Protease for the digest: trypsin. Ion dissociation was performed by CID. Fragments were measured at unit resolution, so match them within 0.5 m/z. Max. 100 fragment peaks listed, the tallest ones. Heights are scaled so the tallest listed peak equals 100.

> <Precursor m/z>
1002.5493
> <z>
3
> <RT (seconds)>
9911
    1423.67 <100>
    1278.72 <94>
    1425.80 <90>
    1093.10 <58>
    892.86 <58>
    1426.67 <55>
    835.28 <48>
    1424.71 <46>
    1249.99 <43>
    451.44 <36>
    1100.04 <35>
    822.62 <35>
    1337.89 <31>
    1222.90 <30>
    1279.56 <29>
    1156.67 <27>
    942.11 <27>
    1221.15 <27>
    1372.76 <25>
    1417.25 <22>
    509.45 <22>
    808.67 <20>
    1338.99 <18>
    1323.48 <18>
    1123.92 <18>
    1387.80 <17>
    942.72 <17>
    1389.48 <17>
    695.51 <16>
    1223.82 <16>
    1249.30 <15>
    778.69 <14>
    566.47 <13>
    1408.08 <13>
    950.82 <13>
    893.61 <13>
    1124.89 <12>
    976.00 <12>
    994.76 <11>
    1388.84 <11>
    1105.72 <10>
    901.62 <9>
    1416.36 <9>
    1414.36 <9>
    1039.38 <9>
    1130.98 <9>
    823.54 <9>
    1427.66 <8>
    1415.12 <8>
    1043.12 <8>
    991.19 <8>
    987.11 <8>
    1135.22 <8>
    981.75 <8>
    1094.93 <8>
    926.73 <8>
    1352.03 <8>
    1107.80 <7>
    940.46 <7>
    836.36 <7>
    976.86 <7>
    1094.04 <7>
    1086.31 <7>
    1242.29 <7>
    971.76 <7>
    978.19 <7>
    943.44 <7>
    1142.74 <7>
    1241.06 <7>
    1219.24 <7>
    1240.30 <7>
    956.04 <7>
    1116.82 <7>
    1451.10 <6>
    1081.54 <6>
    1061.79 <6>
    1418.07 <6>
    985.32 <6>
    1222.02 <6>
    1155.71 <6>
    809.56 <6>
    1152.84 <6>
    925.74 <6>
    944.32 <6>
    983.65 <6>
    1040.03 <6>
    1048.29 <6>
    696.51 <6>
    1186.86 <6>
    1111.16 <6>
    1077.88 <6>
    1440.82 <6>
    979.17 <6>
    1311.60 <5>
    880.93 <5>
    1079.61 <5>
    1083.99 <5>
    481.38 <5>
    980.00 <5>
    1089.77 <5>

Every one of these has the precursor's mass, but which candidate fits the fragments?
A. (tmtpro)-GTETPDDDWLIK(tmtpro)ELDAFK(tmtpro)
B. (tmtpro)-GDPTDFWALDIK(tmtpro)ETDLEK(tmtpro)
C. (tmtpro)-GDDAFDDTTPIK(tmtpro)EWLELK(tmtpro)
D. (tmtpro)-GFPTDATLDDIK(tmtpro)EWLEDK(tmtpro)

It is D, (tmtpro)-GFPTDATLDDIK(tmtpro)EWLEDK(tmtpro). The b and y ion matches total 4 for A, 6 for B, 8 for C and 21 for D.

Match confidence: 99%
Fragment matches:
451.44,y1
509.45,b2
566.47,y2
695.51,y3
696.51,y3 isotope
778.69,y7++
808.67,y4
809.56,y4 isotope
822.62,b5
823.54,b5 isotope
835.28,y8++
892.86,y9++
942.11,b12++
994.76,y5
1089.77,b8-H2O
1093.10,y13++
1100.04,b14++
1105.72,y6-H2O
1107.80,b8
1222.90,b9
1223.82,b9 isotope
1249.30,y16++
1337.89,b10
1338.99,b10 isotope